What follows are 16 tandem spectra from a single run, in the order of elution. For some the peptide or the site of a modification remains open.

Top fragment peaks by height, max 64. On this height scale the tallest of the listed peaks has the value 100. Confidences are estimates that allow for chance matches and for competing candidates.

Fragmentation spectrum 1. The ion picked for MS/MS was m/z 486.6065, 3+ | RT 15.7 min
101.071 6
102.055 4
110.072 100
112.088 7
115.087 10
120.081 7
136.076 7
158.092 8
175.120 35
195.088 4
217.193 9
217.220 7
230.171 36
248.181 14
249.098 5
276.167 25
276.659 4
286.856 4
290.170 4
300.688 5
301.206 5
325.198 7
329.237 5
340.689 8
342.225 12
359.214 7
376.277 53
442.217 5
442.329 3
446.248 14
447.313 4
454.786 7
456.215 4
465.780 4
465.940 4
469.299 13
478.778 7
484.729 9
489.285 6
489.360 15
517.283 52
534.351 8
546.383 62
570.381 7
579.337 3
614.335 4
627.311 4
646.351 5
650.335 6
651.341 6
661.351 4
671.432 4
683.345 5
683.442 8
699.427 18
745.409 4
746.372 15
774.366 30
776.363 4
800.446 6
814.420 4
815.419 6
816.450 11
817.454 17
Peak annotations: 376.277 is y1, 489.360 is y2, 546.383 is y3, 683.442 is y4, 342.225 is y4(2+), 359.214 is b1, 446.248 is b2, 517.283 is b3, 614.335 is b4, 774.366 is b5, 456.215 is b6(2+), 484.729 is b7(2+), 489.285 is a3, 746.372 is a5, 195.088 is internal-HG, 102.055 is imm(E), 110.072 is imm(H), 230.171 is whole tag
Shortlist:
1. [TMT6plex]-ESAPC[Carbamidomethyl]HGIK[TMT6plex] selected as M+1 [99%]

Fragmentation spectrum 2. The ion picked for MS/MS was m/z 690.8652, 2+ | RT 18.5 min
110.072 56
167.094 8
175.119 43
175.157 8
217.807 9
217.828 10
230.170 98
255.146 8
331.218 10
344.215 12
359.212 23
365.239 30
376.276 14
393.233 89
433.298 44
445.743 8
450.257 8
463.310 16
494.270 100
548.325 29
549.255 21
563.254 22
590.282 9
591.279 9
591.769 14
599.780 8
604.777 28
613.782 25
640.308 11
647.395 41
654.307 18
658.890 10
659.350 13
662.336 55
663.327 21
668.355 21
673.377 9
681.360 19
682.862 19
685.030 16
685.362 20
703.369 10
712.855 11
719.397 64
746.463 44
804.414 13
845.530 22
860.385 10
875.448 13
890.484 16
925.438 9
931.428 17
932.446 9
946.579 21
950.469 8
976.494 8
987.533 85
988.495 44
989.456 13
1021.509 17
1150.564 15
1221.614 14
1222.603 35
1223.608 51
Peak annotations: 175.119 is y1, 950.469 is y8, 1021.509 is y9, 359.212 is b1, 590.282 is b3, 703.369 is b4, 804.414 is b5, 875.448 is b6, 976.494 is b7, 659.350 is y6-H2O, 685.362 is b4-H2O, 331.218 is a1, 681.360 is precursor-H2O(2+), 230.170 is whole tag
Shortlist:
1. [TMT6plex]-EAC[Carbamidomethyl]LTATTQR selected as M+1 [90%]

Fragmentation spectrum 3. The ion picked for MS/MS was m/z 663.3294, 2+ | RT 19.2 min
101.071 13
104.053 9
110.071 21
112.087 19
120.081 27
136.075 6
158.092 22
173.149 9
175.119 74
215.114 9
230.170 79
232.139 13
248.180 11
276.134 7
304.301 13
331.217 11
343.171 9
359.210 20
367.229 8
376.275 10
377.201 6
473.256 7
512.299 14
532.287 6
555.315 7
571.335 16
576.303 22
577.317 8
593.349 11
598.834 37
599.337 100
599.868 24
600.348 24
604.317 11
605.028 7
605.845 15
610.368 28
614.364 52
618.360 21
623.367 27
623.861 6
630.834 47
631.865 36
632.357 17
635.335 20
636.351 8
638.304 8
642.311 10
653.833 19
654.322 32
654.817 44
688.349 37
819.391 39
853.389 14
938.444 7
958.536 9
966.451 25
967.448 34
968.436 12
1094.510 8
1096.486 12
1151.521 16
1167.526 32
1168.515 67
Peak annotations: 175.119 is y1, 232.139 is y2, 638.304 is y5, 853.389 is y7, 967.448 is y8, 359.210 is b1, 473.256 is b2, 688.349 is b4, 819.391 is b5, 966.451 is b6, 1094.510 is b7, 1151.521 is b8, 158.092 is y1-NH3, 215.114 is y2-NH3, 343.171 is y3-NH3, 331.217 is a1, 532.287 is a3, 654.322 is precursor-H2O(2+), 654.817 is precursor-NH3(2+), 101.071 is imm(Q), 104.053 is imm(M), 112.087 is imm(R-NH3), 120.081 is imm(F), 230.170 is whole tag
Shortlist:
1. [TMT6plex]-ENSQMFQGR [99%]

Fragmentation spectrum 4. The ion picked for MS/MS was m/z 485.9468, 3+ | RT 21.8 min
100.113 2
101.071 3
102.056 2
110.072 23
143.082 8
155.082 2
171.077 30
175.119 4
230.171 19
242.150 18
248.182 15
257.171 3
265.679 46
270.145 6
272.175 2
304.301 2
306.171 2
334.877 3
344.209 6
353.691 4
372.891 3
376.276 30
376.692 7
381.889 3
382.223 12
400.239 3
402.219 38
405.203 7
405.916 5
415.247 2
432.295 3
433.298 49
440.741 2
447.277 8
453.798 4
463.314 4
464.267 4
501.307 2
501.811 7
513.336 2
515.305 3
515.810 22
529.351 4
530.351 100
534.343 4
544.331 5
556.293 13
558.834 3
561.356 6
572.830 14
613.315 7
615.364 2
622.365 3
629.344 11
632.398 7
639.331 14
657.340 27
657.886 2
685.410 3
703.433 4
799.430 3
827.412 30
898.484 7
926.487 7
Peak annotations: 376.276 is y1, 433.298 is y2, 530.351 is y3, 265.679 is y3(2+), 402.219 is b2, 556.293 is b4, 657.340 is b5, 827.412 is b7, 926.487 is b8, 639.331 is b5-H2O, 629.344 is a5, 898.484 is a8, 143.082 is internal-P[Oxidation]G-CO, 155.082 is internal-PG, 171.077 is internal-P[Oxidation]G, 270.145 is internal-P[Oxidation]GV, 230.171 is whole tag
Shortlist:
1. [TMT6plex]-GDPGTP[Oxidation]GVPGK[TMT6plex] [70%]

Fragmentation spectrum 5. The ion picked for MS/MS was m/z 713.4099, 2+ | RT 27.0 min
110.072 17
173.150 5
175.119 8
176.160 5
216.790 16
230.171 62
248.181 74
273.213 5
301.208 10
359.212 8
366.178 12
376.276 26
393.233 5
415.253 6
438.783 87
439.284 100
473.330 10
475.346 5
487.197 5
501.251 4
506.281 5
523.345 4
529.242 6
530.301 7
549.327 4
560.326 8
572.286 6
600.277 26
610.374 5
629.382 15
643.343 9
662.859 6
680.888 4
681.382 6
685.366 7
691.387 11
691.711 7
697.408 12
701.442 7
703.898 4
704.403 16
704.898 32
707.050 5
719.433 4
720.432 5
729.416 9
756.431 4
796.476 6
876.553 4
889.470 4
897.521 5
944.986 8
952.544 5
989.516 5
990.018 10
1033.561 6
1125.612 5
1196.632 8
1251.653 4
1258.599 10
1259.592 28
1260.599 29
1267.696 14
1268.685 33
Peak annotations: 376.276 is y1, 523.345 is y2, 610.374 is y3, 697.408 is y4, 796.476 is y5, 897.521 is y6, 506.281 is y7(2+), 1125.612 is y8, 301.208 is b1, 415.253 is b2, 729.416 is b5, 273.213 is a1, 704.403 is precursor-H2O(2+), 704.898 is precursor-NH3(2+), 230.171 is whole tag
Shortlist:
1. [TMT6plex]-ANNTVSSFK[TMT6plex] [98%]

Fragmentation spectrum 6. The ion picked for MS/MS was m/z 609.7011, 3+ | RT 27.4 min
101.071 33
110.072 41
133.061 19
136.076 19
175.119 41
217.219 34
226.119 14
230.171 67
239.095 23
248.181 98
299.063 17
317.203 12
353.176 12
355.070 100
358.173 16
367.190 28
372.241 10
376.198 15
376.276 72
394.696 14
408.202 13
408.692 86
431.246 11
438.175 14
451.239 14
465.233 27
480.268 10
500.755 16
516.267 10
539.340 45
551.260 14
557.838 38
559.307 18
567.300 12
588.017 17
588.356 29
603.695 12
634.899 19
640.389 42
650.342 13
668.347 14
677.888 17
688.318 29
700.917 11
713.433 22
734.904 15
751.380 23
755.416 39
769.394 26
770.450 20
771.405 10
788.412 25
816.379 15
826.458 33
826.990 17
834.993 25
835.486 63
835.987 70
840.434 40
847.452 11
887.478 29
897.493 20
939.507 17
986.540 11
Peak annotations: 175.119 is y1, 713.433 is y6, 634.899 is y9(2+), 317.203 is b1, 431.246 is b2, 559.307 is b3, 557.838 is b6(2+), 770.450 is b10(2+), 826.990 is b11(2+), 603.695 is precursor-H2O(3+), 101.071 is imm(Q), 230.171 is whole tag
Shortlist:
1. [TMT6plex]-SNQPTK[TMT6plex]PSLQLR [60%]

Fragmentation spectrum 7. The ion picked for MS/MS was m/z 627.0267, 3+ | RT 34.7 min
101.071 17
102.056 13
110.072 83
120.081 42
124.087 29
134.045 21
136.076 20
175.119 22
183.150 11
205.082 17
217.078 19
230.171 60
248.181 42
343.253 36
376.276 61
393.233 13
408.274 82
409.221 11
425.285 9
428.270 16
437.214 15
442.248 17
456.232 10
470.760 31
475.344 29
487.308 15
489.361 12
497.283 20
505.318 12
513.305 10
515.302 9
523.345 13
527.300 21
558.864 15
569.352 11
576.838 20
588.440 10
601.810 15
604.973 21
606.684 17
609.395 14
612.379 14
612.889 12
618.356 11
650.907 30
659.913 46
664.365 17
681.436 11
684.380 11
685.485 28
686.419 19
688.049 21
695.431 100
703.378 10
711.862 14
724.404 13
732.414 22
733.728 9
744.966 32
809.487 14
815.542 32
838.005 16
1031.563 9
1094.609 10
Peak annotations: 134.045 is y1, 205.082 is y2, 393.233 is b1, 425.285 is b3(2+), 523.345 is b5(2+), 558.864 is b6(2+), 659.913 is b8(2+), 695.431 is b9(2+), 744.966 is b10(2+), 809.487 is b11(2+), 838.005 is b12(2+), 650.907 is b8-H2O(2+), 686.419 is b9-H2O(2+), 102.056 is imm(E), 136.076 is imm(Y), 230.171 is whole tag
Shortlist:
1. [TMT6plex]-YVK[TMT6plex]PVATTAVEGAD [99%]

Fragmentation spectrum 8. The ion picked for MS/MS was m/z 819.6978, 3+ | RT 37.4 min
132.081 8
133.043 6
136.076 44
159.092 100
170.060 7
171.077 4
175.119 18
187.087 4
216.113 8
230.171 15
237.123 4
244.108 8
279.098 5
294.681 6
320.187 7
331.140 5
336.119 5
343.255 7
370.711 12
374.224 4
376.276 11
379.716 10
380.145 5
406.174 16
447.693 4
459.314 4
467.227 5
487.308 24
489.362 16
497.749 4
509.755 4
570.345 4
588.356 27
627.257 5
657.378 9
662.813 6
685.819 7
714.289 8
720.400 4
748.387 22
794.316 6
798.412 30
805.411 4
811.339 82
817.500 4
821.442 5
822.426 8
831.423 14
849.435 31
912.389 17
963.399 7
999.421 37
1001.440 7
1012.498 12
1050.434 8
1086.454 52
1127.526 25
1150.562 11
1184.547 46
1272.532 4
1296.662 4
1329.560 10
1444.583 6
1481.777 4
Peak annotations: 175.119 is y1, 467.227 is y3, 627.257 is y4, 714.289 is y5, 811.339 is y6, 406.174 is y6(2+), 912.389 is y7, 999.421 is y8, 1086.454 is y9, 1272.532 is y10, 1329.560 is y11, 1444.583 is y12, 374.224 is b2, 487.308 is b3, 588.356 is b4, 748.387 is b5, 849.435 is b6, 1012.498 is b7, 1127.526 is b8, 1184.547 is b9, 794.316 is y6-NH3, 447.693 is y7-H2O(2+), 570.345 is b4-H2O, 831.423 is b6-H2O, 459.314 is a3, 821.442 is a6, 216.113 is internal-GW-CO, 244.108 is internal-GW, 279.098 is internal-YD, 331.140 is internal-GWS, 336.119 is internal-YDG, 380.145 is internal-TYD, 133.043 is imm(C(cam)), 136.076 is imm(Y), 159.092 is imm(W), 230.171 is whole tag
Shortlist:
1. [TMT6plex]-GSITC[Carbamidomethyl]TYDGWSSTPSC[Carbamidomethyl]YER selected as M+1 [99%]

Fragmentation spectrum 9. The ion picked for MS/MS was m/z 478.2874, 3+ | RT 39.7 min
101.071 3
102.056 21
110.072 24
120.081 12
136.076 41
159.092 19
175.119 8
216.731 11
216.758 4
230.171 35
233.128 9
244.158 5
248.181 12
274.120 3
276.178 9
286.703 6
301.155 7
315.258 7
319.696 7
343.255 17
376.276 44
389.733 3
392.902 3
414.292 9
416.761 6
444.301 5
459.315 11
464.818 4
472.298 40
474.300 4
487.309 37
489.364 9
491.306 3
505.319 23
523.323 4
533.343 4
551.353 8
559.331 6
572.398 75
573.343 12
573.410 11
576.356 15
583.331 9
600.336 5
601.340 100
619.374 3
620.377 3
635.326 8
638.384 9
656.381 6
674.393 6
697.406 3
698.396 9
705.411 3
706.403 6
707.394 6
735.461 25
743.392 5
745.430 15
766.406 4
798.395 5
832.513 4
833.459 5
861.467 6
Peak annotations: 376.276 is y1, 459.315 is y2, 572.398 is y3, 286.703 is y3(2+), 735.461 is y4, 832.513 is y5, 416.761 is y5(2+), 343.255 is b1, 472.298 is b2, 601.340 is b3, 698.396 is b4, 583.331 is b3-H2O, 315.258 is a1, 444.301 is a2, 573.343 is a3, 102.056 is imm(E), 136.076 is imm(Y), 230.171 is whole tag
Shortlist:
1. [TMT6plex]-LEEPYLT[Dehydrated]K[TMT6plex] [90%]

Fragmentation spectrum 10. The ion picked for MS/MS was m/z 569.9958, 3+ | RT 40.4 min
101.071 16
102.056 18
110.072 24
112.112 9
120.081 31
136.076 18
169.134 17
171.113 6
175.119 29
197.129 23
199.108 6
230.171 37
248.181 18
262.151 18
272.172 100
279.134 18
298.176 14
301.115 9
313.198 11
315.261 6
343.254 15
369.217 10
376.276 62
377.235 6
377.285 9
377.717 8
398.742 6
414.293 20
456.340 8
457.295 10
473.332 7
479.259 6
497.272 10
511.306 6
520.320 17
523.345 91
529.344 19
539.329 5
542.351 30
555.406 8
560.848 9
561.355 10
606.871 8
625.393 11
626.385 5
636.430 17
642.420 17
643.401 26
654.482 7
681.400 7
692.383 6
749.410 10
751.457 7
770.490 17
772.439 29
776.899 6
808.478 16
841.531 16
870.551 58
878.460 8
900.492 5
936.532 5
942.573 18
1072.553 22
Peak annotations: 376.276 is y1, 523.345 is y2, 636.430 is y3, 751.457 is y4, 808.478 is y5, 936.532 is y6, 343.254 is b1, 414.293 is b2, 542.351 is b3, 643.401 is b4, 772.439 is b5, 900.492 is b6, 1072.553 is b8, 625.393 is b4-H2O, 315.261 is a1, 301.115 is internal-QGD, 101.071 is imm(Q), 102.056 is imm(E), 120.081 is imm(F), 230.171 is whole tag
Shortlist:
1. [TMT6plex]-LAQTEQGDIFK[TMT6plex] [99%]

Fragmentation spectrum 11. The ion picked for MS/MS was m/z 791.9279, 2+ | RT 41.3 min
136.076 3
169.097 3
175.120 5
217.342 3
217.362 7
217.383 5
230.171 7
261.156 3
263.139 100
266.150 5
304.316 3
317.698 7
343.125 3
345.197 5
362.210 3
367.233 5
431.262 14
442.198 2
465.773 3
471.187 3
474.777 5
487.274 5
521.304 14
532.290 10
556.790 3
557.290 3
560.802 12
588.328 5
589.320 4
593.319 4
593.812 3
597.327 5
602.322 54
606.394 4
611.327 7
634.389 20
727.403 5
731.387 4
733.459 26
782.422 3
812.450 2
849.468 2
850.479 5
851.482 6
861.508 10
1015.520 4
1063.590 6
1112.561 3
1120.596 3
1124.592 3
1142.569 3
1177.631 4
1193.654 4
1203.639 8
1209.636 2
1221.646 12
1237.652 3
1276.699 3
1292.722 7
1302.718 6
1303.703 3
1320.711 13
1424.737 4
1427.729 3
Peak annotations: 263.139 is y2, 362.210 is y3, 521.304 is b3, 634.389 is b4, 733.459 is b5, 861.508 is b6, 431.262 is b6(2+), 474.777 is b7(2+), 532.290 is b8(2+), 1120.596 is b9, 560.802 is b9(2+), 1221.646 is b10, 611.327 is b10(2+), 1320.711 is b11, 465.773 is b7-H2O(2+), 1203.639 is b10-H2O, 602.322 is b10-H2O(2+), 1302.718 is b11-H2O, 606.394 is a4, 1193.654 is a10, 1292.722 is a11, 230.171 is whole tag
Shortlist:
1. [TMT6plex]-GPHLVQSDGTVPF [99%]

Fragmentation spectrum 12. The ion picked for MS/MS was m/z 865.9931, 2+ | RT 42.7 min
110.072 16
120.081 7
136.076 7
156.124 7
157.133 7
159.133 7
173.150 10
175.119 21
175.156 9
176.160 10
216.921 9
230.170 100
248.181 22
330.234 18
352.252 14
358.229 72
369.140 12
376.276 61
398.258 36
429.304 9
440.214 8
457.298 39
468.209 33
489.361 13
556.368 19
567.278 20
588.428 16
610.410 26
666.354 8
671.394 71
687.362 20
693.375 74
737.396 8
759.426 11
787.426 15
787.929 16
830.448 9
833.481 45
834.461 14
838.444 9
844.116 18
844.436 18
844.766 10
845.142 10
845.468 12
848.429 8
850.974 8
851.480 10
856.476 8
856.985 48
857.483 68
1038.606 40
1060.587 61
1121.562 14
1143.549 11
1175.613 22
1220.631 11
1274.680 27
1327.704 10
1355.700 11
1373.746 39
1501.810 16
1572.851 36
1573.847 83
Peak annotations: 376.276 is y1, 489.361 is y2, 588.428 is y3, 1060.587 is y7, 1175.613 is y8, 1274.680 is y9, 1373.746 is y10, 358.229 is b1, 457.298 is b2, 556.368 is b3, 671.394 is b4, 1143.549 is b8, 1355.700 is b10, 330.234 is a1, 429.304 is a2, 1327.704 is a10, 856.985 is precursor-H2O(2+), 857.483 is precursor-NH3(2+), 136.076 is imm(Y), 230.170 is whole tag
Shortlist:
1. [TMT6plex]-QVVDSAYEVIK[TMT6plex], carrying a sodium ion in place of a proton (+21.982 Da) at an undetermined site [90%]

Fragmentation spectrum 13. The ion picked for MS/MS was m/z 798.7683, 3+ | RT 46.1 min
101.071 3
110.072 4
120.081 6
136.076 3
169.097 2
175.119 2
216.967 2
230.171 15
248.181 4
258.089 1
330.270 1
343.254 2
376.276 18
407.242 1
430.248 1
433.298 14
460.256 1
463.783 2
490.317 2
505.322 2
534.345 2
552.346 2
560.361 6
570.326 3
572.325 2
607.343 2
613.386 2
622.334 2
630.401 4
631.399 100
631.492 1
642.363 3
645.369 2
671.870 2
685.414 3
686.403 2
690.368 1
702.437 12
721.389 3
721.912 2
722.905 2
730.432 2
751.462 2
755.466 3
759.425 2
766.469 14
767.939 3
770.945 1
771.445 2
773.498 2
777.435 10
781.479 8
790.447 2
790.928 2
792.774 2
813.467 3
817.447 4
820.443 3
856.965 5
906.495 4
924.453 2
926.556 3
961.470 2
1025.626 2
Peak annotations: 376.276 is y1, 560.361 is y3, 817.447 is y5, 572.325 is b3, 685.414 is b4, 813.467 is b5, 926.556 is b6, 1025.626 is b7, 101.071 is imm(Q), 136.076 is imm(Y), 230.171 is whole tag
Shortlist:
1. [TMT6plex]-DQVLQLVYENGSPC[Carbamidomethyl]PSK[TMT6plex] selected as M+2 [65%]
2. [TMT6plex]-DQVLQLVYEN[Deamidated]GSPC[Carbamidomethyl]PSK[TMT6plex] selected as M+1 [10%]

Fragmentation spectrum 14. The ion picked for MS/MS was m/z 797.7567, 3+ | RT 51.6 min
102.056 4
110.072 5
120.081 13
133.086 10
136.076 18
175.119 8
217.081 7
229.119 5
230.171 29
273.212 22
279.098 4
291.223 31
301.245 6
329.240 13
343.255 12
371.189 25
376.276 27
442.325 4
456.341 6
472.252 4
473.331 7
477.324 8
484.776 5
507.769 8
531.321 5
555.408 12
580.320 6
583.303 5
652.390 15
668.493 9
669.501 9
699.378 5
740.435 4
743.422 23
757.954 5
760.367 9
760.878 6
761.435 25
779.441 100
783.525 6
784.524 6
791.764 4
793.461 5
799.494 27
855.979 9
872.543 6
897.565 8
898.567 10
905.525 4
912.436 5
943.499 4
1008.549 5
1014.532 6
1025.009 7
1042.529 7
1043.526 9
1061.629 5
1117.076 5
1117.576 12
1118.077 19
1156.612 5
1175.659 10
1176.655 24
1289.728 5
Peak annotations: nothing assigned
Shortlist: not identified

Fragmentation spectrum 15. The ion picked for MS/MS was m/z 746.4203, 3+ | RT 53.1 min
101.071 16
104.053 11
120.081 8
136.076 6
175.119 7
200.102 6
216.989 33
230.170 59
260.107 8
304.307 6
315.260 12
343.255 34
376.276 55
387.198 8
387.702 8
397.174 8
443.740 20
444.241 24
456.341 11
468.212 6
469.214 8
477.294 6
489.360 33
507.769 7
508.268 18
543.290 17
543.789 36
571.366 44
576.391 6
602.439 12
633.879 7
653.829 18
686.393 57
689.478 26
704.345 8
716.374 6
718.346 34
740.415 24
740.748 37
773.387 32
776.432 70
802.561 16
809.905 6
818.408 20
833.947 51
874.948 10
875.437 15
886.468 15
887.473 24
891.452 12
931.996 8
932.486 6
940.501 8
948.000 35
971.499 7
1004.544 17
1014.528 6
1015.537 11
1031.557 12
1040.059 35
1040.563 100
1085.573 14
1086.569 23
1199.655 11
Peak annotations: 376.276 is y1, 489.360 is y2, 602.439 is y3, 689.478 is y4, 802.561 is y5, 477.294 is y6(2+), 633.879 is y9(2+), 776.432 is y12(2+), 833.947 is y13(2+), 891.452 is y14(2+), 948.000 is y15(2+), 343.255 is b1, 456.341 is b2, 571.366 is b3, 686.393 is b4, 971.499 is b7, 315.260 is a1, 740.415 is precursor-H2O(3+), 740.748 is precursor-NH3(3+), 230.170 is whole tag
Shortlist:
1. [TMT6plex]-LLDDNGNIAEELSILK[TMT6plex] with a sodium ion in place of a proton (+21.982 Da) (unlocalised) [90%]

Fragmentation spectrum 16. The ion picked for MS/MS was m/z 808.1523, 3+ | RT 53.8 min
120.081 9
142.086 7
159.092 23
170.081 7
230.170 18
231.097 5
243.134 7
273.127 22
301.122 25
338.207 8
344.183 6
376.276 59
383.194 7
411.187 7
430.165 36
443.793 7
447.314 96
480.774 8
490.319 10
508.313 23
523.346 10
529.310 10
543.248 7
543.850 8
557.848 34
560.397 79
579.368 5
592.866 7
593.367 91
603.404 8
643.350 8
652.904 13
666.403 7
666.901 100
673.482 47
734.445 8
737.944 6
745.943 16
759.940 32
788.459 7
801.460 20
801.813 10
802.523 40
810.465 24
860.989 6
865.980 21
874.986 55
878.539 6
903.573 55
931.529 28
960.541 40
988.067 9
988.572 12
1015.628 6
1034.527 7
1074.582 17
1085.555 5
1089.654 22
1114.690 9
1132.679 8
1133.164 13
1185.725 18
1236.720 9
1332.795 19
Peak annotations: 376.276 is y1, 447.314 is y2, 560.397 is y3, 673.482 is y4, 802.523 is y5, 903.573 is y6, 1089.654 is y7, 1236.720 is y8, 443.793 is b4(2+), 1015.628 is b5, 508.313 is b5(2+), 1114.690 is b6, 557.848 is b6(2+), 1185.725 is b7, 593.367 is b7(2+), 1332.795 is b8, 666.901 is b8(2+), 759.940 is b9(2+), 810.465 is b10(2+), 874.986 is b11(2+), 931.529 is b12(2+), 988.067 is b13(2+), 801.460 is b10-H2O(2+), 865.980 is b11-H2O(2+), 801.813 is precursor-H2O(3+), 231.097 is internal-TE, 243.134 is internal-EL, 344.183 is internal-TEL, 120.081 is imm(F), 159.092 is imm(W), 230.170 is whole tag, 988.572 is b13(2+) 13C
Shortlist:
1. [TMT6plex]-LK[TMT6plex]GEEVAFWTELLAK[TMT6plex] selected as M+1 [99%]

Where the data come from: The sample under study is from Rattus norvegicus. Experimental condition: material: adenohypophysis; multiplexed conditions: negative control and GnRH (gonadorelin) treated. Proteins were cut into peptides with trypsin. Instrument: Q Exactive HF (fragmentation by HCD).